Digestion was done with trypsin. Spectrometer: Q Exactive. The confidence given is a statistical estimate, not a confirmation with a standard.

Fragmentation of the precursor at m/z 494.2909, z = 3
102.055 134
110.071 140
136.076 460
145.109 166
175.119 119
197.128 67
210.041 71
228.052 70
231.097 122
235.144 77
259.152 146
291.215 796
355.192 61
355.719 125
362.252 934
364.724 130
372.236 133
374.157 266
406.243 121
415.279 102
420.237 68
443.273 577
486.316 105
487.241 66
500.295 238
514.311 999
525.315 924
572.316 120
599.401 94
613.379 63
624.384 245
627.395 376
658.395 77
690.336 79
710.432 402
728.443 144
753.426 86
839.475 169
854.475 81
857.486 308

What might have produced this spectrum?
* [iTRAQ4plex]-LGQALTEVYAK[iTRAQ4plex]	high

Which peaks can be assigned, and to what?
291.22 → y1 +K[iTRAQ4plex]
362.25 → y2 +A
525.32 → y3 +Y
624.38 → y4 +V
753.43 → y5 +E
854.48 → y6 +T
443.27 → b3 +[iTRAQ4plex]-LGQ
514.31 → b4 +A
627.40 → b5 +L
728.44 → b6 +T
857.49 → b7 +E
710.43 → b6-H2O
839.48 → b7-H2O
415.28 → a3
486.32 → a4
599.40 → a5
231.10 → internal TE
102.06 → E immonium
136.08 → Y immonium
145.11 → tag ion

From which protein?
Vigilin (Hdlbp, Q8VDJ3), residues 350 to 360.